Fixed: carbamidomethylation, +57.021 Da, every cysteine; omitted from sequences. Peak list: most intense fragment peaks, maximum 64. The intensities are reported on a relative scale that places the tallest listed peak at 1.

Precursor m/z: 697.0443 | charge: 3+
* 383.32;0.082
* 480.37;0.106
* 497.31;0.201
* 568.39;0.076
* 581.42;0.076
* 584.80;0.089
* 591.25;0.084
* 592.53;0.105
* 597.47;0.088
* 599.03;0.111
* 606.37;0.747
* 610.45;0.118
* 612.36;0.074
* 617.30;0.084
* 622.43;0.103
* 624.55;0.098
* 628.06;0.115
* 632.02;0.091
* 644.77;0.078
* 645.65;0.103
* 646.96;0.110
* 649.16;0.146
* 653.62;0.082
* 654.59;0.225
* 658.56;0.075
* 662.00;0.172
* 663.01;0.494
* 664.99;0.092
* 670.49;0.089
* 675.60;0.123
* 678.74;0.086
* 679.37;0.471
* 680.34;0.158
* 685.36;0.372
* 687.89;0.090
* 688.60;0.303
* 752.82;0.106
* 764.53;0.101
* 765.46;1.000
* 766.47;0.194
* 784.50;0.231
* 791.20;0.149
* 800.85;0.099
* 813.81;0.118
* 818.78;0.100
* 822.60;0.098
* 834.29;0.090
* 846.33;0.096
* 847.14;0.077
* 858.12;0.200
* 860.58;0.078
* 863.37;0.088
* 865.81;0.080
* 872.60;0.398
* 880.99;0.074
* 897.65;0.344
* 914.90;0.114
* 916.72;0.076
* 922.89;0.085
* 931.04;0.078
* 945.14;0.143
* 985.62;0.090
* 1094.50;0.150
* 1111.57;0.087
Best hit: unidentified
Observed mass: 2088.111 Da

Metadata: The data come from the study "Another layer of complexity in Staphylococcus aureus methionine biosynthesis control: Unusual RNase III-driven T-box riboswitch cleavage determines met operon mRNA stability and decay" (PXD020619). The biological material was derived from Staphylococcus aureus subsp. aureus str. Newman. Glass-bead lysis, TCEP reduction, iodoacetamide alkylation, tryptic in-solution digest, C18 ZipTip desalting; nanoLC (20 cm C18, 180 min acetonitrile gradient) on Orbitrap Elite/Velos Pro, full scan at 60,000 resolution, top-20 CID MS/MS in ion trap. Proteins were cut into peptides with trypsin. The experiment used CID for fragmentation. Low-resolution MS/MS; allow 0.5 m/z on fragment masses.